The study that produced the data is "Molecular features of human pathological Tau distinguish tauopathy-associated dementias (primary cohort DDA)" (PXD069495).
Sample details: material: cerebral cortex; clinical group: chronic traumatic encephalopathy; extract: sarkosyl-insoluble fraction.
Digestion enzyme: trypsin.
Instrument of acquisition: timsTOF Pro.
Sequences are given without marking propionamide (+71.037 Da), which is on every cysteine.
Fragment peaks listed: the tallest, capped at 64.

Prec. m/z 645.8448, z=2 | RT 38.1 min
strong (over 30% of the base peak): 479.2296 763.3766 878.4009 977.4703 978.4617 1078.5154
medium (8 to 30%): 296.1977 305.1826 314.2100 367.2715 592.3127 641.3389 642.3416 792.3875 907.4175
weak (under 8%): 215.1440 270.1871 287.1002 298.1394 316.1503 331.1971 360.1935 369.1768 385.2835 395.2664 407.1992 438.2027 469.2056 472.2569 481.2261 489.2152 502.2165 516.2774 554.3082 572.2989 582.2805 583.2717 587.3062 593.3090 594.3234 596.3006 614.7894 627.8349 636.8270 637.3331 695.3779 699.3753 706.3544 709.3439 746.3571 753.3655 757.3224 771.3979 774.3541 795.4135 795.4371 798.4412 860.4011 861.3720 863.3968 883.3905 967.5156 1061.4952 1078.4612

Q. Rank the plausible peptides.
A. VITVDGNICTGK (confident, 99%)

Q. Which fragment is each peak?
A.
y8 878.4009
y10 1078.5154
y9 977.4703
y4 479.2296
y7 763.3766
b3-H2O 296.1977
y3 305.1826
y5 592.3127
b3 314.2100
parent-NH3 2+ 637.3331
y6 706.3544
y10-NH3 1061.4952
b7 699.3753
b4-H2O 395.2664
internal-DGN 287.1002
y8-NH3 861.3720
parent-H2O 2+ 636.8270
internal-TVD 316.1503
internal-TVD-H2O 298.1394
y7-NH3 746.3571
y8-H2O 860.4011
y11 2+ 596.3006
y11-H2O 2+ 587.3062
b8-NH3 795.4135

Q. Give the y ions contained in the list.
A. y3, y4, y5, y6, y7, y8, y9, y10 and y11.

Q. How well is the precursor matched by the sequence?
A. Error +7.8 ppm vs. calculated m/z 645.8397.

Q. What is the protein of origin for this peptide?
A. NADH dehydrogenase [ubiquinone] 1 alpha subcomplex subunit 10, mitochondrial (NDUFA10, O95299), residues 59 to 70.

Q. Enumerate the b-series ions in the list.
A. b3 and b7.